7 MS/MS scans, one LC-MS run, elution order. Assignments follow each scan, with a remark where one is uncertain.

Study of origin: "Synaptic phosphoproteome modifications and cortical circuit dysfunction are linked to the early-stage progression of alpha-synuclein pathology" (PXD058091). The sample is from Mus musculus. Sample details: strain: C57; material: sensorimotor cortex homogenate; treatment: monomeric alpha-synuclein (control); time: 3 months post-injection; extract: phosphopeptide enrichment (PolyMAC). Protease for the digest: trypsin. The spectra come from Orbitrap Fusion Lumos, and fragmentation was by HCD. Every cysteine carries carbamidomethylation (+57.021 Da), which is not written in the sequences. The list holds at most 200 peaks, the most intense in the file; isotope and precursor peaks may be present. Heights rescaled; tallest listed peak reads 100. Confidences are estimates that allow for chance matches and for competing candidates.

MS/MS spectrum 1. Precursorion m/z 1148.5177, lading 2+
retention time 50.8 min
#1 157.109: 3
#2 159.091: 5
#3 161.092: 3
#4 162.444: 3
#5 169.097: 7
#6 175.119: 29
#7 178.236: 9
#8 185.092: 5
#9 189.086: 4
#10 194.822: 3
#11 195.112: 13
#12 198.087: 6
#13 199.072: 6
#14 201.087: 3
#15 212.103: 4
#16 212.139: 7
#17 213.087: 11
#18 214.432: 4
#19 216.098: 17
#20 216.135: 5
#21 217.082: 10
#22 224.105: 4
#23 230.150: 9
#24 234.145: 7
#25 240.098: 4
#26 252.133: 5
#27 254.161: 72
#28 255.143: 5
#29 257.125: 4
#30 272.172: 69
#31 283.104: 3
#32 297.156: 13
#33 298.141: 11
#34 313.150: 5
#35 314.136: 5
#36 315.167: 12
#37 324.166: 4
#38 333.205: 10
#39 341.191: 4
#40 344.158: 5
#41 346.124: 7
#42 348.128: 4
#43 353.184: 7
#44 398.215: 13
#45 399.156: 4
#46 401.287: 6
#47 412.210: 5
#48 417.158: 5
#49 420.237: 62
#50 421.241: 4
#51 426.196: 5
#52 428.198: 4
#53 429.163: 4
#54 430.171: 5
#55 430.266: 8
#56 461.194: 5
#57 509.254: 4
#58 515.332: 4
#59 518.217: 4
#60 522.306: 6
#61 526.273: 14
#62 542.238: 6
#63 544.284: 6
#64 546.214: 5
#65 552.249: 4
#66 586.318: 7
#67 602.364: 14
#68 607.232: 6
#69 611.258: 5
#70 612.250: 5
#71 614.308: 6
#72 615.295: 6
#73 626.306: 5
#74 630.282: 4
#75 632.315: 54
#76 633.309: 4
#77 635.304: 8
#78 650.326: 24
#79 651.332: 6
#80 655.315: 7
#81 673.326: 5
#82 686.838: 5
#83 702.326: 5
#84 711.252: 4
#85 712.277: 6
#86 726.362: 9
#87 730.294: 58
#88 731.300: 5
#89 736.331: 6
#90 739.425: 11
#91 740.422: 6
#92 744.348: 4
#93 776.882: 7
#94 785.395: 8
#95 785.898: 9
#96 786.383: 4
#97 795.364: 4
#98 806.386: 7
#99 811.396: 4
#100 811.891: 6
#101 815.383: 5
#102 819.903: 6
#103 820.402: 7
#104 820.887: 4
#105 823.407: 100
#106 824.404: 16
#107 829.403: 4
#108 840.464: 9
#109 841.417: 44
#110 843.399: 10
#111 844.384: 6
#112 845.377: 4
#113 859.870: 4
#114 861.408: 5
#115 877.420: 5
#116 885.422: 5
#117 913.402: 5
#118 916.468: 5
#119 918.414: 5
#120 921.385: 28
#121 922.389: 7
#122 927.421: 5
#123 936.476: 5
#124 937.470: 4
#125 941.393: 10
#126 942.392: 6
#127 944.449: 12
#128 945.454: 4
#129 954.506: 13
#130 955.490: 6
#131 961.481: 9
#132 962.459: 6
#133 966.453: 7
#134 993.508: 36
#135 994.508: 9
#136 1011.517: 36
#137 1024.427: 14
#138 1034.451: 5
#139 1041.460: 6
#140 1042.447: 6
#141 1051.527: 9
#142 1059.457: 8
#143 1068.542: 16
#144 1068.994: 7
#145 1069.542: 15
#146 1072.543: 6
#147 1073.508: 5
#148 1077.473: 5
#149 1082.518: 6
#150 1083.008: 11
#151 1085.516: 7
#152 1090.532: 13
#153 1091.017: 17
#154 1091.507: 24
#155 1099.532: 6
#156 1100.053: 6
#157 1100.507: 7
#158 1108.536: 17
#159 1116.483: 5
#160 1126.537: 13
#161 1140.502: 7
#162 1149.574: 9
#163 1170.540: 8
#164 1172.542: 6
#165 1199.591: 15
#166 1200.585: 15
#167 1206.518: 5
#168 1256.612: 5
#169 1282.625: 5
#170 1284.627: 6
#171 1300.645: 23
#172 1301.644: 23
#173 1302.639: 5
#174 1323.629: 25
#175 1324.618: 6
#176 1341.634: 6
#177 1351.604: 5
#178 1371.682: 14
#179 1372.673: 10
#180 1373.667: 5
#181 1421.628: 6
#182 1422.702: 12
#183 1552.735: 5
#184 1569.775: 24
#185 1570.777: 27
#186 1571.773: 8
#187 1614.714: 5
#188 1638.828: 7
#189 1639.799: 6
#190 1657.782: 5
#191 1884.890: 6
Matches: {"QSVMNS[Phospho]PTATMNNTHSNILR": 0.99}
Elemental formula: C89H151N30O35PS2
Backbone bonds with an ion: 14 of 19
Precursor neutral mass: 2295.021 Da
Matched peaks: 157.109 = y1-H2O | 175.119 = y1 | 198.087 = b2-H2O | 199.072 = b2-NH3 | 216.098 = b2 | 297.156 = b3-H2O | 298.141 = b3-NH3 | 315.167 = b3 | 401.287 = y3 | 428.198 = b4-H2O | 515.332 = y4 | 542.238 = b5-H2O | 602.364 = y5 | 739.425 = y6 | 740.422 = y6 13C | 776.882 = y14-NH3^2 | 785.395 = y14^2 | 785.898 = y14^2 13C | 819.903 = y15-H3PO4^2 | 820.402 = y15-H3PO4^2 13C | 840.464 = y7 | 954.506 = y8 | 1051.527 = y9-NH3 | 1068.542 = y9 | 1069.542 = y9 13C | 1099.532 = precursor-H3PO4^2 | 1199.591 = y10 | 1200.585 = y10 13C | 1282.625 = y11-H2O | 1300.645 = y11 | 1301.644 = y11 13C | 1302.639 = y11 13C2 | 1371.682 = y12 | 1372.673 = y12 13C | 1373.667 = y12 13C2 | 1552.735 = y14-NH3 | 1569.775 = y14 | 1570.777 = y14 13C | 1571.773 = y14 13C2 | 1638.828 = y15-H3PO4

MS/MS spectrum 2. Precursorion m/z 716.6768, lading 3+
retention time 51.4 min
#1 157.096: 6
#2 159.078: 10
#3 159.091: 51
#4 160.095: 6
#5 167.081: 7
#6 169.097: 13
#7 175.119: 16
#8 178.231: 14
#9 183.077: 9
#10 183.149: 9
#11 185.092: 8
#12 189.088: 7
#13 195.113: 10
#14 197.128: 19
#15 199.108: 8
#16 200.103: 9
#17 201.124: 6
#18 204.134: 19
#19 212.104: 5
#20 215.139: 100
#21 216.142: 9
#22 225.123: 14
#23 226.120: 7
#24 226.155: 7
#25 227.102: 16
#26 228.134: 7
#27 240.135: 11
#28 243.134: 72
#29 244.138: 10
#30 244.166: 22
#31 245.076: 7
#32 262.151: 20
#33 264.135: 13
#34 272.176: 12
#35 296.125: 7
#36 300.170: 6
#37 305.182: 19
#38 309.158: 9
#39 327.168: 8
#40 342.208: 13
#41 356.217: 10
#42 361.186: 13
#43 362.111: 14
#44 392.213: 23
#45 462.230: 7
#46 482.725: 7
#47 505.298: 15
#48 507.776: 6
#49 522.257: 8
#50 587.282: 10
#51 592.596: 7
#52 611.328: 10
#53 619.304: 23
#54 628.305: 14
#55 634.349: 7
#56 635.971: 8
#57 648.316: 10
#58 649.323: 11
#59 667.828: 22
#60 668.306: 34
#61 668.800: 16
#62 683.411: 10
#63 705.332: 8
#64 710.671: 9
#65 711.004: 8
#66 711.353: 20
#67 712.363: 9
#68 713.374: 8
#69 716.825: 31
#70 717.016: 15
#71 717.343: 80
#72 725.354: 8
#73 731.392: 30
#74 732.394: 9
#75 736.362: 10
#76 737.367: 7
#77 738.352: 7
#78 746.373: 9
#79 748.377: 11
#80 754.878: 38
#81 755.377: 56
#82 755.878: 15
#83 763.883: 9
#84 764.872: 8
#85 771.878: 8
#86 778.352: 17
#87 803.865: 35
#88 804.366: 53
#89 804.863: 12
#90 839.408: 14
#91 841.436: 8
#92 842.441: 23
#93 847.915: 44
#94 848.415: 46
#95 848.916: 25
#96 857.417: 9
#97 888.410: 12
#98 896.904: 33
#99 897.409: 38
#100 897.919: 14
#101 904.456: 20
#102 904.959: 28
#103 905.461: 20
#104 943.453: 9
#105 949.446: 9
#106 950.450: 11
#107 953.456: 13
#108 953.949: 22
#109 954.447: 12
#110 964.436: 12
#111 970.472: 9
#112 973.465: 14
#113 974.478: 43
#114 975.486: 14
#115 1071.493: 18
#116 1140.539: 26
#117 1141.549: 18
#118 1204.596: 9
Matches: {"ELLWSAEHRS[Phospho]QPELSTGK": 0.95, "ELLWS[Phospho]AEHRSQPELSTGK": 0.05}
Positional isomers that this scan does not fully resolve.
Elemental formula: C90H143N26O33P
Backbone bonds with an ion: 8 of 17
Precursor neutral mass: 2147.009 Da
Matched peaks under the best match: 159.091 = W immonium | 160.095 = W immonium 13C | 204.134 = y2 | 215.139 = a2 | 216.142 = a2 13C | 225.123 = b2-H2O | 243.134 = b2 | 244.138 = b2 13C | 305.182 = y3 | 309.158 = y6-NH3^2 | 356.217 = b3 | 392.213 = y4 | 505.298 = y5 | 635.971 = y16^3 | 710.671 = precursor-H2O^3 | 711.004 = precursor-H2O^3 13C | 711.353 = y13-H3PO4^2 | 731.392 = y7 | 732.394 = y7 13C | 754.878 = y14-H3PO4^2 | 755.377 = y14-H3PO4^2 13C | 755.878 = y14-H3PO4^2 13C2 | 803.865 = y14^2 | 804.366 = y14^2 13C | 804.863 = y14^2 13C2 | 841.436 = y8-H2O | 847.915 = y15-H3PO4^2 | 848.415 = y15-H3PO4^2 13C | 848.916 = y15-H3PO4^2 13C2 | 896.904 = y15^2 | 897.409 = y15^2 13C | 897.919 = y15^2 13C2 | 904.456 = y16-H3PO4^2 | 904.959 = y16-H3PO4^2 13C | 905.461 = y16-H3PO4^2 13C2 | 953.456 = y16^2 | 953.949 = y16^2 13C | 954.447 = y16^2 13C2 | 964.436 = b16-NH3^2

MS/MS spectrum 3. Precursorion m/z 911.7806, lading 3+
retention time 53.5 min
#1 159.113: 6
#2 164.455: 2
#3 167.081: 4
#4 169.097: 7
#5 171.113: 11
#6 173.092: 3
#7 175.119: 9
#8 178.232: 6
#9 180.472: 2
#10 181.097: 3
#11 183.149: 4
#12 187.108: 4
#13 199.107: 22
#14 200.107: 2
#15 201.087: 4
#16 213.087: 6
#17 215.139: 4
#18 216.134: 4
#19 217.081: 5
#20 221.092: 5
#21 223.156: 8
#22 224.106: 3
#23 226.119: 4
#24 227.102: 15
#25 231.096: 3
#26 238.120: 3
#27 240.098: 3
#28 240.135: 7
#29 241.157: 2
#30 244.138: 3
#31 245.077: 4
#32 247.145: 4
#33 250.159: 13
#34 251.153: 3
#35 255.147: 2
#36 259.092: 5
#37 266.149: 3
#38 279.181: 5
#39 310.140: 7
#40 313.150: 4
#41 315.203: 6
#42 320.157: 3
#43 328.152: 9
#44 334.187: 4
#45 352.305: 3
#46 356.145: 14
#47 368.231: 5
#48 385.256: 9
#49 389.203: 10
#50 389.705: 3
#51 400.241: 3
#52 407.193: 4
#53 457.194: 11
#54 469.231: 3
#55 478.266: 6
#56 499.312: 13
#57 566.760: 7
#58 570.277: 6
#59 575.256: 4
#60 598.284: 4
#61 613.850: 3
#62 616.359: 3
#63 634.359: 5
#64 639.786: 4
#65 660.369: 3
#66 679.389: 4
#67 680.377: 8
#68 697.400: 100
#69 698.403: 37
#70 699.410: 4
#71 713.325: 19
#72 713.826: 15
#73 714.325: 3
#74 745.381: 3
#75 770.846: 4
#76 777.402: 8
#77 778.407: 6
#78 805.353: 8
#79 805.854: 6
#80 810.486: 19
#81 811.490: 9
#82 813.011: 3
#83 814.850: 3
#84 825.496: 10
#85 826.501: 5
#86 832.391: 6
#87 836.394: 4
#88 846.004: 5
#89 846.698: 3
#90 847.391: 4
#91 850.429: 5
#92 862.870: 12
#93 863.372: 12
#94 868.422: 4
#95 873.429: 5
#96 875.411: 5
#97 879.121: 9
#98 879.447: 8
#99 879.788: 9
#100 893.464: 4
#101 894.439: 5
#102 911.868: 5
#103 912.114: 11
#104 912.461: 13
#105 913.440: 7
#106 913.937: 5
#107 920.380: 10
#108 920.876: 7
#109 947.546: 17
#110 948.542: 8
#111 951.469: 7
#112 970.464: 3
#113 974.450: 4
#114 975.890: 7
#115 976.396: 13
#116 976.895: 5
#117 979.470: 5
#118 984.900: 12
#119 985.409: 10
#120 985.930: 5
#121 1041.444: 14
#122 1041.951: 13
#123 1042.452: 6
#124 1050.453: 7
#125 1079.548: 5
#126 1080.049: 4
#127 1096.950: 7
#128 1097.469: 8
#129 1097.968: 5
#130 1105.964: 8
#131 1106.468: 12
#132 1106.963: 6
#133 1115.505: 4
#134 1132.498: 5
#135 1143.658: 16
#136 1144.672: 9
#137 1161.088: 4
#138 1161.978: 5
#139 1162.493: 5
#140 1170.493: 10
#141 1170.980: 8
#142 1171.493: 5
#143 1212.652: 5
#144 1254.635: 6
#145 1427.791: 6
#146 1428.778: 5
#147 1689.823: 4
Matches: {"KSVYGVTDETQSQS[Phospho]PVHIPSQPIR": 0.85, "KSVYGVTDETQS[Phospho]QSPVHIPSQPIR": 0.10}
Positional isomers that this scan does not fully resolve.
Elemental formula: C115H186N33O42P
Backbone bonds with an ion: 12 of 23
Precursor neutral mass: 2732.320 Da
Matched peaks under the best match: 175.119 = y1 | 199.107 = b2-NH3 | 216.134 = b2 | 313.150 = int. PSQ | 315.203 = b3 | 334.187 = int. PVH | 368.231 = y3-NH3 | 385.256 = y3 | 407.193 = int. SVYG | 478.266 = b4 | 634.359 = b6 | 679.389 = y6-H2O | 680.377 = y6-NH3 | 697.400 = y6 | 698.403 = y6 13C | 699.410 = y6 13C2 | 810.486 = y7 | 811.490 = y7 13C | 850.429 = b8 | 879.121 = precursor-H3PO4^3 | 879.447 = precursor-H3PO4^3 13C | 879.788 = precursor-H3PO4^3 13C2 | 893.464 = y16-H3PO4^2 | 913.440 = b17-H3PO4^2 | 913.937 = b17-H3PO4^2 13C | 947.546 = y8 | 948.542 = y8 13C | 979.470 = b9 | 1079.548 = y20-H3PO4^2 | 1080.049 = y20-H3PO4^2 13C | 1143.658 = y10 | 1161.088 = y21-H3PO4^2 | 1427.791 = y13-H3PO4

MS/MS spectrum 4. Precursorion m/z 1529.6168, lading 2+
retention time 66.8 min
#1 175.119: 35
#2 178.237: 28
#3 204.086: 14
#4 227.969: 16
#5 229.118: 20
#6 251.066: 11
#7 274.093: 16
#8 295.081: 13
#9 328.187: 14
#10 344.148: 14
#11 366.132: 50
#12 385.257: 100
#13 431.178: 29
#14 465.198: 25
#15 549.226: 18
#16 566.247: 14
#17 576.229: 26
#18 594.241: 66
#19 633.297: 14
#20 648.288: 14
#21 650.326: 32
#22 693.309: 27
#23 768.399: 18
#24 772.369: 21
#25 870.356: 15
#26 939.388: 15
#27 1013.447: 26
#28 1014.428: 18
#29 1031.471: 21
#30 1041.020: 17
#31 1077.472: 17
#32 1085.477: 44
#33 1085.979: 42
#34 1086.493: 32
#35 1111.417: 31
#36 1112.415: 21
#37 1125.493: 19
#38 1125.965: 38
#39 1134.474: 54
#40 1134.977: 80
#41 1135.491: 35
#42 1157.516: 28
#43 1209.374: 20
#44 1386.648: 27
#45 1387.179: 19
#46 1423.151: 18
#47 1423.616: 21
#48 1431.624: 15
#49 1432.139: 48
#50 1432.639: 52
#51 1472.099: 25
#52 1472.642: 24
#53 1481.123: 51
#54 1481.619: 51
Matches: {"YSDVEVPASVTGHSFASDGDS[Phospho]GTCS[Phospho]PLR": 0.75}
Precursor neutral mass: 3057.219 Da
Matched peaks: 175.119 = y1 | 328.187 = int. VEV | 344.148 = int. DVE | 366.132 = b3 | 385.257 = y3 | 431.178 = int. SDVE | 465.198 = b4 | 566.247 = a5 | 576.229 = b5-H2O | 594.241 = b5 | 693.309 = b6 | 870.356 = y7 | 1111.417 = y10-H3PO4 | 1112.415 = y10-H3PO4 13C | 1134.474 = y22-H3PO4^2 | 1134.977 = y22-H3PO4^2 13C

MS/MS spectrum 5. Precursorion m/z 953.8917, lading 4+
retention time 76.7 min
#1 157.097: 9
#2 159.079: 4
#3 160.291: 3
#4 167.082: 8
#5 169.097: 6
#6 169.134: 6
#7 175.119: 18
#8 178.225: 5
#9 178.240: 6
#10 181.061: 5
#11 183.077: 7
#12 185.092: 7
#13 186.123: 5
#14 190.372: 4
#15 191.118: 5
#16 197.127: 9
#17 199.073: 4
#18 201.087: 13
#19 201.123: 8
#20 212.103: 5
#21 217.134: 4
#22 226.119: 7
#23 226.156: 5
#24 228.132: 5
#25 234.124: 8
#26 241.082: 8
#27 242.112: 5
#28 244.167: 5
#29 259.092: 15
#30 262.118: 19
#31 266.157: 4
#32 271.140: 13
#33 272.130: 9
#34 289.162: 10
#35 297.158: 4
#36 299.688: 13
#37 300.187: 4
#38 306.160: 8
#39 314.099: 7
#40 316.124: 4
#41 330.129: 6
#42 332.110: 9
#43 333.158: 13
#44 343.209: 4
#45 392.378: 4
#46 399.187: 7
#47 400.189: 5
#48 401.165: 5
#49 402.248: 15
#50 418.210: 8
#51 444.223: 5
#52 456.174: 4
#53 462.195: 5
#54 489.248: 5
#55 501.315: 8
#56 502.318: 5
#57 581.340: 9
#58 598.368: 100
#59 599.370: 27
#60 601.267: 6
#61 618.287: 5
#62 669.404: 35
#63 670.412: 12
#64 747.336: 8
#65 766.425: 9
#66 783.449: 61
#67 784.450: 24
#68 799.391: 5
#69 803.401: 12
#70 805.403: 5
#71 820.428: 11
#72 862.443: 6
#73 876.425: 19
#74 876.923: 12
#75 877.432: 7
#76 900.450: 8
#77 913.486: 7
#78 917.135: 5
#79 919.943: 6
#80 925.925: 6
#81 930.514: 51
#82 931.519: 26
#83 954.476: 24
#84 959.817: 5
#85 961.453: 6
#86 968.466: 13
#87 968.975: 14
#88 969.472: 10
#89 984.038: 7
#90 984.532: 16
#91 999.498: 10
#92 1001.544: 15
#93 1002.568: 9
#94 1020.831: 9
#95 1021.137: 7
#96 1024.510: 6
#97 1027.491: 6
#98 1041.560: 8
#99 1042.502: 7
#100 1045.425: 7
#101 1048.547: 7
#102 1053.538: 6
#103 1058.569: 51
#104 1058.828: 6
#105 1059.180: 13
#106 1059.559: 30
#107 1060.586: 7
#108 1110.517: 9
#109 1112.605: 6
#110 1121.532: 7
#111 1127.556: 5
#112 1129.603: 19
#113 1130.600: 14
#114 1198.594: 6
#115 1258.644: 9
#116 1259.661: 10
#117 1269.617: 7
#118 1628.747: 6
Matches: {"GVNFAEEPM[Oxidation]RS[Phospho]DS[Phospho]ENGEEEEAAEAGAFNAPVINR": 0.99}
Elemental formula: C151H232N44O66P2S
Backbone bonds with an ion: 18 of 33
Precursor neutral mass: 3811.538 Da
Matched peaks: 157.097 = b2 | 169.097 = int. AP | 169.134 = int. PV-CO | 175.119 = y1 | 183.077 = int. AE-H2O | 197.127 = int. PV | 201.087 = int. AE | 228.132 = int. IN | 234.124 = int. NF-CO | 241.082 = int. EE-H2O | 259.092 = int. EE | 262.118 = int. NF | 271.140 = b3 | 272.130 = y2-NH3 | 289.162 = y2 | 299.688 = y5^2 | 300.187 = y5^2 13C | 330.129 = int. AEE | 333.158 = int. NFA | 401.165 = int. EEAA | 402.248 = y3 | 418.210 = b4 | 462.195 = int. NFAE | 489.248 = b5 | 501.315 = y4 | 502.318 = y4 13C | 581.340 = y5-NH3 | 598.368 = y5 | 599.370 = y5 13C | 601.267 = b6-NH3 | 618.287 = b6 | 669.404 = y6 | 670.412 = y6 13C | 747.336 = b7 | 766.425 = y7-NH3 | 783.449 = y7 | 784.450 = y7 13C | 913.486 = y8-NH3 | 930.514 = y8 | 931.519 = y8 13C | 984.532 = y9-NH3 | 1001.544 = y9 | 1041.560 = y10-NH3 | 1058.569 = y10 | 1129.603 = y11 | 1130.600 = y11 13C | 1258.644 = y12

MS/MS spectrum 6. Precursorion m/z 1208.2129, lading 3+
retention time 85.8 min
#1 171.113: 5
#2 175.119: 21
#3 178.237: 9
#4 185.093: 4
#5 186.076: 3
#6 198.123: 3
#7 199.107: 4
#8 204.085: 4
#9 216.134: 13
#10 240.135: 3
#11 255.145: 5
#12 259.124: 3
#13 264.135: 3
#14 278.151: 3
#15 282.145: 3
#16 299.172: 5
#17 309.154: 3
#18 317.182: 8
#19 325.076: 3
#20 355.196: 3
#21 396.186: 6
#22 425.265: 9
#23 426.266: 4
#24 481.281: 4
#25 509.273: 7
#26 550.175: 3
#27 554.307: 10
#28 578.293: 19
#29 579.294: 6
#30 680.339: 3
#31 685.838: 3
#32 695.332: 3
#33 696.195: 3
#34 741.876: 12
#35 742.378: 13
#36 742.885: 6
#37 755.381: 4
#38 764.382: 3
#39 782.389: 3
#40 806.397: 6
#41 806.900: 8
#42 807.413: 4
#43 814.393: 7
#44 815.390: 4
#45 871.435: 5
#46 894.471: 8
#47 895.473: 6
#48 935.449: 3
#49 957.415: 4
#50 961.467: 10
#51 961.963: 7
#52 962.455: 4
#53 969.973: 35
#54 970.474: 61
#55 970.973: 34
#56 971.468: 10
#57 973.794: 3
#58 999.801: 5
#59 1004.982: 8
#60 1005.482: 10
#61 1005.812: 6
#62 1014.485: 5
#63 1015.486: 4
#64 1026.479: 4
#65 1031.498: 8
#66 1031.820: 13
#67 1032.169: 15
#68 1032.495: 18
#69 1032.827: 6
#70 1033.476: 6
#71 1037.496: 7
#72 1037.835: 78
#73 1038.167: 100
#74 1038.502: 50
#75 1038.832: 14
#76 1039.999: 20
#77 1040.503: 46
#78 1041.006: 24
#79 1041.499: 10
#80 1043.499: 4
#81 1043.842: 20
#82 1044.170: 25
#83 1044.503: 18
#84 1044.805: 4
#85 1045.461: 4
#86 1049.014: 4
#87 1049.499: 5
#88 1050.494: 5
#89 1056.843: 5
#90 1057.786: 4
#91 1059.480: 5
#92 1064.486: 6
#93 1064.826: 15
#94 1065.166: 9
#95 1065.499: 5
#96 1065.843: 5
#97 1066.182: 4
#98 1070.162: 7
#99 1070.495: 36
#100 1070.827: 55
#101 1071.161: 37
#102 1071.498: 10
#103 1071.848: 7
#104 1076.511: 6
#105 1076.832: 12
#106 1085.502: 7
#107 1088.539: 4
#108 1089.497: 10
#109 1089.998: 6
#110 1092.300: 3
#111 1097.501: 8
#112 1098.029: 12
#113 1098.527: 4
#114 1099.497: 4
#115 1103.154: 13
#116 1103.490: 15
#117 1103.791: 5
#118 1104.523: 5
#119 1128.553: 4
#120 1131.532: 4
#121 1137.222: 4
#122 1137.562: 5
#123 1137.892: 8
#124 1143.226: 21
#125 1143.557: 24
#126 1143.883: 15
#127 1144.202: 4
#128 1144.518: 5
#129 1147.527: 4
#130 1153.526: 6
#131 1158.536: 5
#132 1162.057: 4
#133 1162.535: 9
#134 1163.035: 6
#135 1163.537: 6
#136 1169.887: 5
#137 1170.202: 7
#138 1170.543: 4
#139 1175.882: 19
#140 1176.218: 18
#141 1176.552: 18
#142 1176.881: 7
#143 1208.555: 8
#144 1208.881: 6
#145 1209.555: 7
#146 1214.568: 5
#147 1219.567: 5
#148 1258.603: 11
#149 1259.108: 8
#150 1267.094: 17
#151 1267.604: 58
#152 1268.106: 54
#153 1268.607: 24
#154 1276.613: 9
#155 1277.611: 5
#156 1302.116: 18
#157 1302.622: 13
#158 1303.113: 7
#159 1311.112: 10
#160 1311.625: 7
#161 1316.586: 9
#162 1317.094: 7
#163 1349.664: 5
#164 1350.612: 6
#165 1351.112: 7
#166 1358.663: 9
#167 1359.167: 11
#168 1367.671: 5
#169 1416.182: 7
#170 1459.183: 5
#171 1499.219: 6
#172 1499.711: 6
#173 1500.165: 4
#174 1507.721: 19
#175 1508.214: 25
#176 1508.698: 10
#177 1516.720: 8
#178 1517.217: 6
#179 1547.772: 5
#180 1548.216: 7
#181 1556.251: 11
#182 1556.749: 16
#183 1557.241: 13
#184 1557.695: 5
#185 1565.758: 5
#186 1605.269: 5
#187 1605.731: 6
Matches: {"SKTPPSNLS[Phospho]PIEDAS[Phospho]PTEELRQAAEMEELHR": 0.90, "SKTPPS[Phospho]NLSPIEDAS[Phospho]PTEELRQAAEMEELHR": 0.10}
Positional isomers that this scan does not fully resolve.
Elemental formula: C145H238N42O60P2S
Backbone bonds with an ion: 12 of 30
Precursor neutral mass: 3621.617 Da
Matched peaks under the best match: 175.119 = y1 | 198.123 = b2-H2O | 199.107 = b2-NH3 | 216.134 = b2 | 264.135 = int. PPS-H2O | 282.145 = int. PPS | 299.172 = b3-H2O | 317.182 = b3 | 396.186 = int. PPSN | 425.265 = y3 | 426.266 = y3 13C | 509.273 = int. PPSNL | 554.307 = y4 | 695.332 = b7-NH3 | 741.876 = y12^2 | 742.378 = y12^2 13C | 742.885 = y12^2 13C2 | 806.397 = y13^2 | 806.900 = y13^2 13C | 814.393 = y6 | 815.390 = y6 13C | 894.471 = b9-H3PO4 | 895.473 = b9-H3PO4 13C | 957.415 = b18-H3PO4^2 | 961.467 = y16-NH3^2 | 961.963 = y16-NH3^2 13C | 969.973 = y16^2 | 970.474 = y16^2 13C | 970.973 = y16^2 13C2 | 971.468 = y16^2 13C3 | 1014.485 = y8 | 1015.486 = y8 13C | 1039.999 = y18-H3PO4^2 | 1040.503 = y18-H3PO4^2 13C | 1041.006 = y18-H3PO4^2 13C2 | 1041.499 = y18-H3PO4^2 13C3 | 1085.502 = y9 | 1089.497 = b10 | 1097.501 = y19-H3PO4^2 | 1267.094 = y22-H3PO4^2 | 1350.612 = y23-H3PO4^2 | 1351.112 = y23-H3PO4^2 13C

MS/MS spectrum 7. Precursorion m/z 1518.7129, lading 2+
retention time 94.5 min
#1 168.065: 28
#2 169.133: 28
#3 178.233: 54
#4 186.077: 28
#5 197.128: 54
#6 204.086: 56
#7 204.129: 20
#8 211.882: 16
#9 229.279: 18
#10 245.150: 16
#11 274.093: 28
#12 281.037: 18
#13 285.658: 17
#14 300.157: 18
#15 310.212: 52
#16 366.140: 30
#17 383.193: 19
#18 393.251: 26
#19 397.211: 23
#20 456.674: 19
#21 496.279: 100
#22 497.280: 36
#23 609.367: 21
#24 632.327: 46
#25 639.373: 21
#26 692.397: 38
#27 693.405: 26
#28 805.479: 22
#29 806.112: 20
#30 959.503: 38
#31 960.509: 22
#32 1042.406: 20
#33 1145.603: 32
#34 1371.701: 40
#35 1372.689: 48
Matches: {"ADLPVITIDPAS[Phospho]PQS[Phospho]PESVDLVNEELK": 0.80, "ADLPVIT[Phospho]IDPASPQS[Phospho]PESVDLVNEELK": 0.05}
Positional isomers that this scan does not fully resolve.
Precursor neutral mass: 3035.411 Da
Matched peaks under the best match: 300.157 = b3 | 310.212 = int. LPV | 397.211 = b4 | 496.279 = b5 | 497.280 = b5 13C | 609.367 = b6 | 632.327 = y5 | 639.373 = int. PVITID | 692.397 = b7-H2O | 693.405 = b7-H2O 13C | 805.479 = b8-H2O | 959.503 = y8 | 960.509 = y8 13C | 1145.603 = y10 | 1371.701 = y12